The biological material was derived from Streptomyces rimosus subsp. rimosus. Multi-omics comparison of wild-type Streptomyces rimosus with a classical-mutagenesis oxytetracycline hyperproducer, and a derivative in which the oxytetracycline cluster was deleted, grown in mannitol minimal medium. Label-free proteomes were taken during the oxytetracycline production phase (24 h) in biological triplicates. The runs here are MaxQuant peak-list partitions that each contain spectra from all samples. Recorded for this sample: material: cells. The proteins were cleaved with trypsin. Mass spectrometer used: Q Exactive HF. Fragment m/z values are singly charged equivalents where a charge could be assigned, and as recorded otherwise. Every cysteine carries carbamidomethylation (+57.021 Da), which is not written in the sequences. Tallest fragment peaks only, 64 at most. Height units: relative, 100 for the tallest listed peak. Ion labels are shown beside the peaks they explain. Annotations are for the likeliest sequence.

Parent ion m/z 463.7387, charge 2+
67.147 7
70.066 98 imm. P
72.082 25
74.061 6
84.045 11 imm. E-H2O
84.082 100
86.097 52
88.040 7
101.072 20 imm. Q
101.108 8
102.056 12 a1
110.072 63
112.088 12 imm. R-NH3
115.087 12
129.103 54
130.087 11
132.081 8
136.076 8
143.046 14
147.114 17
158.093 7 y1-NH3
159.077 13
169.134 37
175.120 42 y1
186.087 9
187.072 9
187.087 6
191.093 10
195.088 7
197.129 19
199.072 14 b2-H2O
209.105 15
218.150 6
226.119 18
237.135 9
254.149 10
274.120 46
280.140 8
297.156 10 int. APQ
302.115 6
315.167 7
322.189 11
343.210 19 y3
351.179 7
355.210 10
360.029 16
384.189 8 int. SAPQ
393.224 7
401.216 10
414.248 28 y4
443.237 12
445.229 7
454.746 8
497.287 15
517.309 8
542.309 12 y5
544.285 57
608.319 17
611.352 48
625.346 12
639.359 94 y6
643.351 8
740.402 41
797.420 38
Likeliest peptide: ESAPQAPAR
Confidence in the match: firm
Formula: C38H63N13O14
Monoisotopic mass: 925.4617 Da
Mass error: +1.2 ppm
Bond coverage: 5 of 8
From protein: DUF5667 domain-containing protein (SRIMR7_21440, A0ABY3Z8D5)
Organism: Streptomyces rimosus